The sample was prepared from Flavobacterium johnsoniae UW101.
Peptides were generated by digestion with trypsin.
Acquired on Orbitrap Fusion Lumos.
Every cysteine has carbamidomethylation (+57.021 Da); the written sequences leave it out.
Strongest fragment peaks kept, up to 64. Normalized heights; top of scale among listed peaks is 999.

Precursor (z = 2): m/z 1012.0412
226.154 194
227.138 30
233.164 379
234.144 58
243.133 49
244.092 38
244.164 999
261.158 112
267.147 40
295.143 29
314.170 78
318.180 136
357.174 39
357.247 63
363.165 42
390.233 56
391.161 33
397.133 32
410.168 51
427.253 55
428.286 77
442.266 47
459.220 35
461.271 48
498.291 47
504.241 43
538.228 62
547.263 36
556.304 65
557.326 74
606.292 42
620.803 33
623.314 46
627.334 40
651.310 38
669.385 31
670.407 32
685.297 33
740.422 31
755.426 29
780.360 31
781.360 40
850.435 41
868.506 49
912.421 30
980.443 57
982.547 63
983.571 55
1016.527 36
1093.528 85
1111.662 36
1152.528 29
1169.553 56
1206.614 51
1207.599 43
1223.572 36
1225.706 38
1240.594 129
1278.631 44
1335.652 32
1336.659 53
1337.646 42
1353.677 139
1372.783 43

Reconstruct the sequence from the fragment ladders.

Precursor at m/z 1012.0412 and 2+, hence neutral mass 2022.068 Da.

Reading the y ions from the C-terminus, with water plus a proton (19.018) as the start:
y2 244.164: +225.146 = possibly K + P (order not shown)
y3 357.247: +113.083 = L/I
y4 428.286: +71.039 = A
y5 557.326: +129.040 = E
y6 670.407: +113.081 = L/I
y 983.571: +313.164 = a stretch that the mass alone does not identify
y 1111.662: +128.091 = K
y 1225.706: +114.044 = N
y 1372.783: +147.077 = F
Remaining mass between the last y ion and MH+: 650.29 = a stretch that the mass alone does not identify

Reading from the N-terminal end, the b series starts at a proton (1.007):
b2 261.158: +260.151 = possibly F + L/I (order not shown)
b3 318.180: +57.022 = G
b 504.241: +186.061 = possibly W, or A + D, or E + G (order not shown)
b 651.310: +147.069 = F
b 912.421: +261.111 = possibly F + N (order not shown)
b 1169.553: +257.132 = possibly A + W, or E + K, or R + T (order not shown)
b 1240.594: +71.041 = A
b 1353.677: +113.083 = L/I

Joining the ladders at b 1169.553 and y 983.571: 129.04 = E

Reading, N- to C-terminus: (260.151 Da)G(186.061 Da)FFNKEALLEAL(225.146 Da) (unresolved stretches are given as masses). L stands for leucine or isoleucine, which have the same mass.

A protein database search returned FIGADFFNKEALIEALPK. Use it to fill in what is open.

The gap of 260.151 is FI, calculated 260.152.
The gap of 186.061 is AD, calculated 186.064.
The gap of 225.146 is PK, calculated 225.148.
Its calculated mass is 2022.083 Da, and the precursor gives 2022.068.

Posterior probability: 99%
Ions assigned:
* 244.164 = y2
* 357.247 = y3
* 428.286 = y4
* 557.326 = y5
* 670.407 = y6
* 983.571 = y9
* 1111.662 = y10
* 1225.706 = y11
* 1372.783 = y12
* 261.158 = b2
* 318.180 = b3
* 504.241 = b5
* 651.310 = b6
* 912.421 = b8
* 1169.553 = b10
* 1240.594 = b11
* 620.803 = b11++
* 1353.677 = b12
* 226.154 = y2-H2O
* 227.138 = y2-NH3
* 780.360 = b7-H2O
* 1152.528 = b10-NH3
* 1223.572 = b11-NH3
* 1335.652 = b12-H2O
* 1336.659 = b12-NH3
* 233.164 = a2
* 623.314 = a6
* 243.133 = internal-IE
* 244.092 = internal-GAD
* 267.147 = internal-FF-CO
* 295.143 = internal-FF
* 314.170 = internal-EAL
* 357.174 = internal-IGAD
* 391.161 = internal-GADF
* 410.168 = internal-DFF
* 427.253 = internal-EALI
* 442.266 = internal-KEAL